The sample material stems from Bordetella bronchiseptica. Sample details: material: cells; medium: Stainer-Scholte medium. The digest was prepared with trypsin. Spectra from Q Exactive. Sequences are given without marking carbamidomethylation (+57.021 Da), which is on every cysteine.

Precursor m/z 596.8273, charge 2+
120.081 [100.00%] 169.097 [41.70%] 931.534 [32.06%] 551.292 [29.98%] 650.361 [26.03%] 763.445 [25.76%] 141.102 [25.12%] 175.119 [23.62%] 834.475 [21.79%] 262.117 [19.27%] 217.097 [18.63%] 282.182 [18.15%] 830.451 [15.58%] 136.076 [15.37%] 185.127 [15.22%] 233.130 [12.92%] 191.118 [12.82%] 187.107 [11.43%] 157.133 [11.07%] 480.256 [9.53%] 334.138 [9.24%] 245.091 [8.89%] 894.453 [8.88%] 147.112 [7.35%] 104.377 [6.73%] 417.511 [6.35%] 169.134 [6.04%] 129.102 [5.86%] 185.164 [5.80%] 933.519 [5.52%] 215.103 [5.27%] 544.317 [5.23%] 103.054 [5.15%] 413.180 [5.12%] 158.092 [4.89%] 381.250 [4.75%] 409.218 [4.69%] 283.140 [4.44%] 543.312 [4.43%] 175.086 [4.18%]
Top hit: FNPALVAAYAR
Confidence: 99%
PTMs: none
Intensity explained: 74%
Bonds covered: 8 of 10
Precursor neutral mass: 1191.640 Da
Order not fixed by the main ion series: F1-N2, Y9-A10
Fragment annotation: 120.081 Imm-F; 136.076 Imm-Y; 141.102 internal-PA-CO; 157.133 internal-AL-CO; 158.092 y1-NH3+; 169.097 internal-PA; 175.119 y1+; 185.127 internal-AL; 245.091 b2-NH3+; 262.117 b2+; 282.182 internal-PAL; 283.140 internal-NPA; 381.250 internal-PALV; 409.218 y3+; 413.180 b4-NH3+; 480.256 y4+; 551.292 y5+; 650.361 y6+; 763.445 y7+; 834.475 y8+; 931.534 y9+